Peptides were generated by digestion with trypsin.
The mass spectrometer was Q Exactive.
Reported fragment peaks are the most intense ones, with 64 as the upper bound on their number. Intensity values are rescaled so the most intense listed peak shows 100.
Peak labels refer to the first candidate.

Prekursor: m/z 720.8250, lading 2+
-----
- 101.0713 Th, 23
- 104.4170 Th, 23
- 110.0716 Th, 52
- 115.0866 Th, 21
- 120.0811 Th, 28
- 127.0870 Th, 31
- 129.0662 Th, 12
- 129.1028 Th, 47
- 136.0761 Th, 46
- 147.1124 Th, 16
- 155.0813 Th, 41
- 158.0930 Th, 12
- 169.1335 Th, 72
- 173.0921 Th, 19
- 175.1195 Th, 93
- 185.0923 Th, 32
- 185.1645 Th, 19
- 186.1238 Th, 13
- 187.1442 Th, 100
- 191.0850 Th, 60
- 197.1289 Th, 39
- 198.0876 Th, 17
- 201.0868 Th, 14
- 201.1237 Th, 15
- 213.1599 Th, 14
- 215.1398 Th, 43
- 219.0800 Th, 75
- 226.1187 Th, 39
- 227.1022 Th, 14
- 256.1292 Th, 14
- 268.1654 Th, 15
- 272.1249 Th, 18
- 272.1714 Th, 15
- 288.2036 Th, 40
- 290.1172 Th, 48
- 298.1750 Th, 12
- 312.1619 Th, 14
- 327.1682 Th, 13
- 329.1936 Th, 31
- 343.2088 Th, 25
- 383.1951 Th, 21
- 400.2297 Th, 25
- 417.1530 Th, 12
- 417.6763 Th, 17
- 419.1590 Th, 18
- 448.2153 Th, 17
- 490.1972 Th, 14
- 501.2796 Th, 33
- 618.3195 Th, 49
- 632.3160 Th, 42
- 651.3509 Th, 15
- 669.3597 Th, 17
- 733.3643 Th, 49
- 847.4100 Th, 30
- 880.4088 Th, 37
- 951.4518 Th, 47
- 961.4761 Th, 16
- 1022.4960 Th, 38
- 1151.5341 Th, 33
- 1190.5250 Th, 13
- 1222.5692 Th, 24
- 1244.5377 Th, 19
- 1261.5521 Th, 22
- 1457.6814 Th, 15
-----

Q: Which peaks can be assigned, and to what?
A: y1 +R 175.1195 | y4 +ASD 448.2153 | y6 +AV 618.3195 | y8 +FD 880.4088 | y9 +A 951.4518 | y10 +A 1022.4960 | y11 +E 1151.5341 | y12 +A 1222.5692 | b2 +M[+15.9949]A 219.0800 | b3 +A 290.1172 | b4 +E 419.1590 | b5 +A 490.1972 | y1-NH3 158.0930 | b2-CH4SO 155.0813 | b3-CH4SO 226.1187 | a2 191.0850 | int AAE 272.1249 | immonium F 120.0811

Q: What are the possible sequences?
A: M[+15.9949]AAEAAFDAVASDR
Reliability: 0.99

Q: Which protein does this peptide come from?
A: Electron transfer flavoprotein-ubiquinone oxidoreductase (BB3719, A0A0H3LU86), residues 342 to 355.

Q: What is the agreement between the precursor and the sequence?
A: The error is +0.2 ppm relative to the theoretical m/z of 720.8248.